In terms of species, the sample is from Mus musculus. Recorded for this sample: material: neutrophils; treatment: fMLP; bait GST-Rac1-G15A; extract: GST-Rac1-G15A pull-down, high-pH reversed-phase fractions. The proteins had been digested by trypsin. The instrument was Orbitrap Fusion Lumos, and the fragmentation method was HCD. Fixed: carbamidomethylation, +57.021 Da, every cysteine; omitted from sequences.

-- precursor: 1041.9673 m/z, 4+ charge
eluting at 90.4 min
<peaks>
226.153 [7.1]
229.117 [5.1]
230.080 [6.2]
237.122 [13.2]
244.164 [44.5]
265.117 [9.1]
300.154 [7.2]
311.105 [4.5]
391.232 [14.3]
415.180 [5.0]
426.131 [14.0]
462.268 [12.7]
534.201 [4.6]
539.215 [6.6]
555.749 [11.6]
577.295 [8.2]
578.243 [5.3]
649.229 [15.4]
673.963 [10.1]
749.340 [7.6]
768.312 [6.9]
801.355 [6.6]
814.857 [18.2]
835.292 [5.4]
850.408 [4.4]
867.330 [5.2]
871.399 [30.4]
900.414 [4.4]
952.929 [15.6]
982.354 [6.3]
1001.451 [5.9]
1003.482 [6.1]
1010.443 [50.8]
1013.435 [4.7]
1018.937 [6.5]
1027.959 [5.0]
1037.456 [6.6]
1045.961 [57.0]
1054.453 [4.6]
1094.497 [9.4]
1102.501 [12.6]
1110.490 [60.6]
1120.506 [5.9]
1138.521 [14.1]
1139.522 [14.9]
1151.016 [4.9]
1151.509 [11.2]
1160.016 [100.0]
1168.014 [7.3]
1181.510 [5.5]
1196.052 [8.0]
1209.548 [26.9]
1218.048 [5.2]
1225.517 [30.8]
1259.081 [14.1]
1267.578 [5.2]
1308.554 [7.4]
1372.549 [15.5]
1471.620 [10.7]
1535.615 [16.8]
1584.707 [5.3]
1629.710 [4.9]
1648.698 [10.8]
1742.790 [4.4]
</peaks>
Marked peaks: 244.164: y2 +PK, 391.232: y3 +F, 462.268: y4 +A, 577.295: y5 +D, 850.408: y7 +CL, 1013.435: y8 +M(diox), 1110.490: y9 +P, 555.749: y9^2, 1225.517: y10 +D, 1372.549: y11 +M(ox), 1535.615: y12 +Y, 768.312: y12^2, 1648.698: y13 +L, 265.117: b2 +TY, 801.355: b7, 900.414: b8 +V, 1138.521: b10 +TH, 749.340: b13^2 +PDF, 814.857: b14^2 +M, 871.399: b15^2 +L, 952.929: b16^2 +Y, 1010.443: b17^2 +D, 673.963: b17^3, 1045.961: b18^2 +A, 1102.501: b19^2 +L, 1160.016: b20^2 +D, 1209.548: b21^2 +V, 1259.081: b22^2 +V, 226.153: y2-H2O, 1308.554: y11-CH4SO, 1471.620: y12-CH4SO, 1584.707: y13-CH4SO, 1120.506: b10-H2O, 1151.016: b20-H2O^2, 1151.509: b20-NH3^2, 237.122: a2, 1037.456: precursor-H2O^4, 229.117: LD internal, 300.154: DAL internal, 311.105: YM(ox) internal, 415.180: DALD internal, 426.131: YM(ox)D internal, 534.201: PM(diox)CL internal, 539.215: LYM(ox)D internal, 649.229: PM(diox)CLD internal, 1139.522: b10 13C
Proposed sequence: TYLNGDHVTHPDFMLYDALDVVLYM(ox)DPM(diox)CLDAFPK (fairly high, 90%)
PTMs: oxidation on M25 and dioxidation on M28; Theoretical neutral mass: 4163.8665 Da; Precursor mass error: -6.3 ppm; Share of listed intensity explained: 88%; Bonds covered: 24 of 34; Protein's organism: Schistosoma japonicum; Stretches of unproven order: T1-Y2, L3-H7, T9-H10, P11-F13, C29-L30, P34-K35